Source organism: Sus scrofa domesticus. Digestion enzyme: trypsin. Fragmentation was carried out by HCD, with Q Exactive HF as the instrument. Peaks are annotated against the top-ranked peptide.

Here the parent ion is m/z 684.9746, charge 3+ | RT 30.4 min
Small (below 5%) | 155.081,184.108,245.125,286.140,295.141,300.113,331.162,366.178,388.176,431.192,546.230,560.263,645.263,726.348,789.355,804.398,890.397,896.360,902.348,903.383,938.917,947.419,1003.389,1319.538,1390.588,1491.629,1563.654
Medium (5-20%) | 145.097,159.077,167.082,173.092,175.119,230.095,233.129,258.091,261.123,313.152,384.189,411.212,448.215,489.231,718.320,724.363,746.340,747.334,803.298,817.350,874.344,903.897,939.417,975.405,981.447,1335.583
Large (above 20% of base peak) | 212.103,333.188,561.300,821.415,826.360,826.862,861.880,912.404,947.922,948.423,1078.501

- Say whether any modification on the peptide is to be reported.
  Yes, it carries carbamidomethylation on C6, carbamidomethylation on C9 and carbamidomethylation on C11.

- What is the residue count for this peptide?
  It has 18 residues.

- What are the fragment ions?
  int TA-CO 145.097
int TA-H2O 155.081
b2 159.077
int TA 173.092
y1 175.119
b3-H2O 212.103
int PC(+57.02)-CO 230.095
int PY-CO 233.129
y2-NH3 245.125
int PC(+57.02) 258.091
int PY 261.123
b4-H2O 313.152
b4 331.162
y3 333.188
b5-H2O 384.189
int AC(+57.02)R 388.176
y7²⁺ 411.212
y4-NH3 431.192
y4 448.215
y5 561.300
y6 724.363
y12²⁺ 746.340
y13-H2O²⁺ 817.350
y7 821.415
y13²⁺ 826.360
y13²⁺ M+1 826.862
y14²⁺ 861.880
y15-NH3²⁺ 903.897
y15²⁺ 912.404
y16-H2O²⁺ 938.917
y16-NH3²⁺ 939.417
a9 947.419
y16²⁺ 947.922
y16²⁺ M+1 948.423
b9 975.405
y8 981.447
y9 1078.501
y11 1335.583

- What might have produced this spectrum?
  1) GTATAC(+57.02)RPC(+57.02)PC(+57.02)PYIDASR - 99%

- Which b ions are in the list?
  b2, b4 and b9.